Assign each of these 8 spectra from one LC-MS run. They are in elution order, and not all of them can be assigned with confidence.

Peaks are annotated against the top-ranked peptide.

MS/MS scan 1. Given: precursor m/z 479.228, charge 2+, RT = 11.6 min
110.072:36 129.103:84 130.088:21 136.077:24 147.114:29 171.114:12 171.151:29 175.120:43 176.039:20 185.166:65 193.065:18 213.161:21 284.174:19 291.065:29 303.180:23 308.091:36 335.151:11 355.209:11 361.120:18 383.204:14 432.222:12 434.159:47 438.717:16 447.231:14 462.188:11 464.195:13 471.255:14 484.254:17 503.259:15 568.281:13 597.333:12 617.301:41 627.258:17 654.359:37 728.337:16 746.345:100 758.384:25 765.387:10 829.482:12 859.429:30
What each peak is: 110.072 immonium H; 129.103 y1-18; 130.088 y1-17; 147.114 y1; 176.039 b1; 284.174 y2; 355.209 y3; 361.120 b3; 383.204 y7-17(2+); 447.231 prec-64(2+); 484.254 y4; 597.333 y5; 654.359 y6; 765.387 y7-17
ID: (fo)-M(ox)QGLEAHK (90%)
Taxon: Homo sapiens

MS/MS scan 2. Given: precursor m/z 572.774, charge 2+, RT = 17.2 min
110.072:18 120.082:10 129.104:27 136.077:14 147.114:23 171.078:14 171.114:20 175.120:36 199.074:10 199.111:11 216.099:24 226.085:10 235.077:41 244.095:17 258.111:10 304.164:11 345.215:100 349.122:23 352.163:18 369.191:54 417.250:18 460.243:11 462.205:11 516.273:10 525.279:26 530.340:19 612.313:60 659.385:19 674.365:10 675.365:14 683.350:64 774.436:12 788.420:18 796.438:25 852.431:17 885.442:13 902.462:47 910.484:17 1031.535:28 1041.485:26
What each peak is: 171.078 b2-64; 175.120 y1; 216.099 int ASG; 235.077 b2; 349.122 b3; 352.163 y3-17; 369.191 y3; 462.205 b4; 525.279 y5; 612.313 y6; 683.350 y7; 796.438 y8; 910.484 y9
ID: M(ox)SNLASGVPD(-h2o)R (90%)

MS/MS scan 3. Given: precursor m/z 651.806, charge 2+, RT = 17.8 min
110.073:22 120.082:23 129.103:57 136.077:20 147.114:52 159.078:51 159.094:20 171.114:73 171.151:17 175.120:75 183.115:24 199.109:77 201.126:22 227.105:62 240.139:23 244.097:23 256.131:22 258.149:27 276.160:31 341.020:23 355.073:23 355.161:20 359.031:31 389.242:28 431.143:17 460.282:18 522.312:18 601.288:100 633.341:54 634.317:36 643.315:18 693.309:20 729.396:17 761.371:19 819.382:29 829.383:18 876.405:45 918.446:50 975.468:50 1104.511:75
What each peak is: 129.103 y1-18; 147.114 y1; 171.114 a2; 199.109 b2; 227.105 int PE; 258.149 y2-18; 276.160 y2; 389.242 y3; 460.282 y4; 601.288 y10(2+); 761.371 y6; 876.405 y7; 975.468 y8; 1104.511 y9
ID: TPEVDD(cam)EALEK (40%) or TPEVDDE(cam)ALEK (30%)
The doubt is over which residue is modified.

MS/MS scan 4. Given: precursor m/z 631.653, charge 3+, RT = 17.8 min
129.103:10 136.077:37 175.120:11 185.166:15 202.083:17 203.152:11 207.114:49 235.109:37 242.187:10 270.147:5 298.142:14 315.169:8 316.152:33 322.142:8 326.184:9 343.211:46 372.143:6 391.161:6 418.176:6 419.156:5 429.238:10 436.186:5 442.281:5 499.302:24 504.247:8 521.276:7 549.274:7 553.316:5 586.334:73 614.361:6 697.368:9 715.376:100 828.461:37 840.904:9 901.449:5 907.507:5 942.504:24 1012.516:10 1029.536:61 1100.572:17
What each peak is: 129.103 y1-18; 136.077 immonium Y; 185.166 a2; 242.187 a3; 840.904 y14(2+); 901.449 y7
ID: VLGSQEALH(cam)PVHYEEK (15%) or VLGSQEALHPVHYEE(cam)K (15%) or VLGSQE(cam)ALHPVHYEEK (5%)
The doubt is over which residue is modified.

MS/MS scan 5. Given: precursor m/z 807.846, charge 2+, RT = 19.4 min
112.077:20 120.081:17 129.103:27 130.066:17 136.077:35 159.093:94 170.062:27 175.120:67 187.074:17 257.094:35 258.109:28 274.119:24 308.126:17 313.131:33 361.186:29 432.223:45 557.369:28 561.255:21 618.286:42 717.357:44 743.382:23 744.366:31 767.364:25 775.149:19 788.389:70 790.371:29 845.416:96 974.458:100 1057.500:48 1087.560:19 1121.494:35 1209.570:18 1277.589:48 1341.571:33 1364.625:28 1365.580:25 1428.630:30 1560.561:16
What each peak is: 136.077 immonium Y; 159.093 immonium W; 175.120 y1; 187.074 int EG; 258.109 int E(cam)A; 274.119 b2; 308.126 int SGY; 313.131 b3-18; 361.186 y3; 432.223 y4; 561.255 y10(2+); 618.286 y5; 717.357 y6; 788.389 y7; 845.416 y8; 974.458 y9; 1057.500 y10-64; 1121.494 y10; 1277.589 y12-64; 1341.571 y12; 1428.630 y13
ID: WSGYM(ox)EGAVE(cam)AGER (75%)

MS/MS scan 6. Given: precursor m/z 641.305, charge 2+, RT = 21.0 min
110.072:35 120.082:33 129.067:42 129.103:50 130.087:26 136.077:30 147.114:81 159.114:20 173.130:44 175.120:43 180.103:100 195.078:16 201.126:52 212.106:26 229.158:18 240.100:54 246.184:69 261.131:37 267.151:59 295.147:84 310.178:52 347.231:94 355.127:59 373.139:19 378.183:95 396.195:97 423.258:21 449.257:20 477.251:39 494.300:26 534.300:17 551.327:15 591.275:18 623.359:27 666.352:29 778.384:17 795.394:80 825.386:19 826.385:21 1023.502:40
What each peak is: 129.103 y1-18; 130.087 y1-17; 136.077 immonium Y; 147.114 y1; 240.100 b2-18; 310.178 y2; 355.127 b3-18; 373.139 b3; 534.300 y4-17; 551.327 y4; 666.352 y5; 795.394 y6; 1023.502 y8
ID: EQDIEDQLYK isolated at M+1 (99%)
Taxon: Homo sapiens

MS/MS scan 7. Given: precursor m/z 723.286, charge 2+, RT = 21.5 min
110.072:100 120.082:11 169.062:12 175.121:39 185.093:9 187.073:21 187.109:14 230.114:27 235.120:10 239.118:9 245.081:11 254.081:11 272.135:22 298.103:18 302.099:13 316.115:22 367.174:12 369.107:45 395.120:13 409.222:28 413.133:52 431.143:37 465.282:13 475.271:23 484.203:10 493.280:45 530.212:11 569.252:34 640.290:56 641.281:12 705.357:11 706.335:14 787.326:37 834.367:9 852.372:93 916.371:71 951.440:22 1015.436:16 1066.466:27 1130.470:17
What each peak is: 120.082 immonium F; 169.062 b2-18; 175.121 y1; 187.073 b2; 245.081 int ED; 298.103 b3-18; 302.099 int GED; 316.115 b3; 409.222 y3; 413.133 b4-18; 431.143 b4; 530.212 b5; 569.252 y4; 640.290 y5; 787.326 y6; 852.372 y7-64; 916.371 y7; 951.440 y8-64; 1015.436 y8; 1066.466 y9-64; 1130.470 y9
ID: (fo)-TGEDVEM(ox)AC(cam)SFR (75%) or T(fo)GEDVEM(ox)AC(cam)SFR (10%)
The doubt is over which residue is modified.
Taxon: Homo sapiens

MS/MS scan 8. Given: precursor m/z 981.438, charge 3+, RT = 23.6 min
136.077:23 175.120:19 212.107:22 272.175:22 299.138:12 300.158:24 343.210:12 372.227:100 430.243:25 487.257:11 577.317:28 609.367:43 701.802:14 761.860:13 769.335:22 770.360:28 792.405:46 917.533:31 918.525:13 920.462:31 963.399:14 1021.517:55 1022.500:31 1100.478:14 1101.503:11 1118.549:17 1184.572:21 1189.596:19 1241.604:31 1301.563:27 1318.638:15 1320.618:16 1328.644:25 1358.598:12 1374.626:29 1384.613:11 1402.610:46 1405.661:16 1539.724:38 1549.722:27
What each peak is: 136.077 immonium Y; 175.120 y1; 272.175 y2; 299.138 int PNS; 343.210 y3; 430.243 y4; 577.317 y5; 701.802 b13(2+); 761.860 y14-17(2+); 769.335 b7; 770.360 y14(2+); 792.405 y7; 920.462 y8; 1021.517 y9; 1100.478 b10; 1184.572 y10; 1241.604 y11; 1301.563 b12; 1328.644 y12; 1384.613 b13-18; 1402.610 b13; 1405.661 y25-17(2+); 1539.724 y14
ID: GGYDGYRPSFSNTPNSGYTQSQFSAPR isolated at M+1 (90%)
Taxon: Homo sapiens

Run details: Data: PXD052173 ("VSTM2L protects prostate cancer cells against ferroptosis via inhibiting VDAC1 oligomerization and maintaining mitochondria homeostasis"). organism=Homo sapiens. Experimental condition: strain: LNCaP; material: cells; health: prostate cancer; genotype: overexpression of Flag-VDAC1; treatment: anti-Flag pull-down of VDAC1; extract: anti-Flag immunoprecipitate, gel bands. Digestion was done with trypsin. Precursors were fragmented using HCD; instrument: Q Exactive HF.